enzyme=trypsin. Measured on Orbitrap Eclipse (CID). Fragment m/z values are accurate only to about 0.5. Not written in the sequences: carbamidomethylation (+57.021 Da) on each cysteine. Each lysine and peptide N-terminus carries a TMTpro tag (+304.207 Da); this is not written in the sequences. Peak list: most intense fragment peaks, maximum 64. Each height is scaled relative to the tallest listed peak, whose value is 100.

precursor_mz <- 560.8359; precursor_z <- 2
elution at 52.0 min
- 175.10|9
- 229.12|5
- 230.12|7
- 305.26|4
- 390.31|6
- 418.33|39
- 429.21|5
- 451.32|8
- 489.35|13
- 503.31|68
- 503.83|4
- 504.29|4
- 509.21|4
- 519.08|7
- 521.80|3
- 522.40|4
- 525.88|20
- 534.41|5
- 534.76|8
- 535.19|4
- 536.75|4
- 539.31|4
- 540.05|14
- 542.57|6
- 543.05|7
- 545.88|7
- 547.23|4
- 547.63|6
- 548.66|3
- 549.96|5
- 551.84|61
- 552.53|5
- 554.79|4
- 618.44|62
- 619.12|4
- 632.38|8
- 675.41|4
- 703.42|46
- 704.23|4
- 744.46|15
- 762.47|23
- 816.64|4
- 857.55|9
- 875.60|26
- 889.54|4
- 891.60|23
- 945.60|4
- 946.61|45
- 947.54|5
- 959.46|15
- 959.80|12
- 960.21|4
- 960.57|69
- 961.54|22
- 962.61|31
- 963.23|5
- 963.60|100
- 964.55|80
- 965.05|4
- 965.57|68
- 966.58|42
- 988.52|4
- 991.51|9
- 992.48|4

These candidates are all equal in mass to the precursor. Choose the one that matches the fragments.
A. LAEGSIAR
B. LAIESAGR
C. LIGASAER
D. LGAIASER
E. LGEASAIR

Option A.

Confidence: 0.99
Labelled peaks: [(175.10, "y1"), (229.12, "y2-NH3"), (390.31, "a1"), (418.33, "b1"), (429.21, "y4-NH3"), (489.35, "b2"), (503.31, "y5"), (551.84, "precursor-H2O^2+"), (618.44, "b3"), (632.38, "y6"), (675.41, "b4"), (703.42, "y7"), (704.23, "y7 isotope"), (744.46, "b5-H2O"), (762.47, "b5"), (857.55, "b6-H2O"), (875.60, "b6"), (946.61, "b7"), (947.54, "b7 isotope")]